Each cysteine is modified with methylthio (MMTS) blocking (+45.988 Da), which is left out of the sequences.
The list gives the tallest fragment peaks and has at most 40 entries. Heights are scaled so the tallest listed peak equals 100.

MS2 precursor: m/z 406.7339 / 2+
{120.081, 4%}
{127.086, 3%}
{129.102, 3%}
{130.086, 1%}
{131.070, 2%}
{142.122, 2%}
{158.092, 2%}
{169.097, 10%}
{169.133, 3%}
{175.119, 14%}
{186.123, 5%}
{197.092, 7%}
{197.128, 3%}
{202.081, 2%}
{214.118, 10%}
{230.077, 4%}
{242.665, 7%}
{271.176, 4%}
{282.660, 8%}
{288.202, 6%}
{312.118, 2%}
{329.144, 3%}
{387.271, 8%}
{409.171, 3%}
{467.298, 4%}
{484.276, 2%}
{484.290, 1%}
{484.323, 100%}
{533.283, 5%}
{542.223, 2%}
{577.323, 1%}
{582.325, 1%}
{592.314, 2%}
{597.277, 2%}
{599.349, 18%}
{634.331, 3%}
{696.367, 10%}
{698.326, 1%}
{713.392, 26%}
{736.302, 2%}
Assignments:
- 158.092: y1-NH3
- 169.133: int. PV-CO
- 175.119: y1
- 186.123: a2
- 197.092: b2-NH3
- 197.128: int. PV
- 202.081: int. ND-CO
- 214.118: b2
- 230.077: int. ND
- 242.665: y4^2
- 271.176: y2-NH3
- 288.202: y2
- 312.118: b3-NH3
- 329.144: b3
- 387.271: y3
- 409.171: b4-NH3
- 467.298: y4-NH3
- 484.323: y4
- 582.325: y5-NH3
- 599.349: y5
- 696.367: y6-NH3
- 713.392: y6
Shortlist:
  VNDPVLR	99%
Mods: none
Calculated mass: 811.4552 Da
Precursor mass error: -2.4 ppm
Bonds covered: 6 of 6
Neutral mass: 811.453 Da
Residues the ladder does not order: none

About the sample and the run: Sample origin: Marchantia polymorpha. Proteolytic enzyme: trypsin. Precursors were fragmented using HCD; instrument: Orbitrap Exploris 480.